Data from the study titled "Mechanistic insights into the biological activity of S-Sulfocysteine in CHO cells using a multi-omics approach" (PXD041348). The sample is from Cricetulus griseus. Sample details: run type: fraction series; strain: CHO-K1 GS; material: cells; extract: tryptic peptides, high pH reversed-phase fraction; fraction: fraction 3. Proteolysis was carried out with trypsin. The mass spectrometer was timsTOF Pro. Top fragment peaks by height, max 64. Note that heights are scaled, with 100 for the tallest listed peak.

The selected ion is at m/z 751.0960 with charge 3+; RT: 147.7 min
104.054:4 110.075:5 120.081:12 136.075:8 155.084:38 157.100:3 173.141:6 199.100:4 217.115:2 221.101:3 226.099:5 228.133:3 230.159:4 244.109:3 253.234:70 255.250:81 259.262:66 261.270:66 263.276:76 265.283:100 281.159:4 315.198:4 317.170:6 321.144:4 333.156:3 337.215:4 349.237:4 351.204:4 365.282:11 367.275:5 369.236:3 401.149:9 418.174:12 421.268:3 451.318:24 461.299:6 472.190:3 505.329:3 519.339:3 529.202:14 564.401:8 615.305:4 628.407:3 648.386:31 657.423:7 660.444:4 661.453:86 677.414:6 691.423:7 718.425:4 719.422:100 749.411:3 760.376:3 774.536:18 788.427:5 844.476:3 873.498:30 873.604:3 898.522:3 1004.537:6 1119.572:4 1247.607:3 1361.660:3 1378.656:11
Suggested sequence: [TMTpro]-TLEAPGMDQMVLPIK[TMTpro]
Estimated confidence: near certain, 99%
Other candidates: nothing close
Precursor mass error: +2.2 ppm
Backbone bonds with an ion: 10 of 14
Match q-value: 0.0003
Peptide ends: one end was not made by the enzyme
Fragment matches:
104.054 4 imm M
110.075 5 ?
120.081 12 ?
136.075 8 ?
155.084 38 ?
157.100 3 ?
173.141 6 ?
199.100 4 ?
217.115 2 ?
221.101 3 ?
226.099 5 ?
228.133 3 ?
230.159 4 ?
244.109 3 ?
253.234 70 ?
255.250 81 ?
259.262 66 ?
261.270 66 ?
263.276 76 ?
265.283 100 ?
281.159 4 ?
315.198 4 ?
317.170 6 ?
321.144 4 ?
333.156 3 ?
337.215 4 ?
349.237 4 ?
351.204 4 ?
365.282 11 ?
367.275 5 ?
369.236 3 ?
401.149 9 int(PGMD)
418.174 12 ?
421.268 3 ?
451.318 24 y(1)
461.299 6 ?
472.190 3 ?
505.329 3 ?
519.339 3 b(2)
529.202 14 int(PGMDQ)
564.401 8 y(2)
615.305 4 ?
628.407 3 ?
648.386 31 b(3)
657.423 7 ?
660.444 4 ?
661.453 86 y(3)
677.414 6 ?
691.423 7 a(4)
718.425 4 ?
719.422 100 b(4)
749.411 3 ?
760.376 3 ?
774.536 18 y(4)
788.427 5 ?
844.476 3 ?
873.498 30 b(6)
873.604 3 y(5)
898.522 3 ?
1004.537 6 b(7)
1119.572 4 ?
1247.607 3 ?
1361.660 3 ?
1378.656 11 b(10)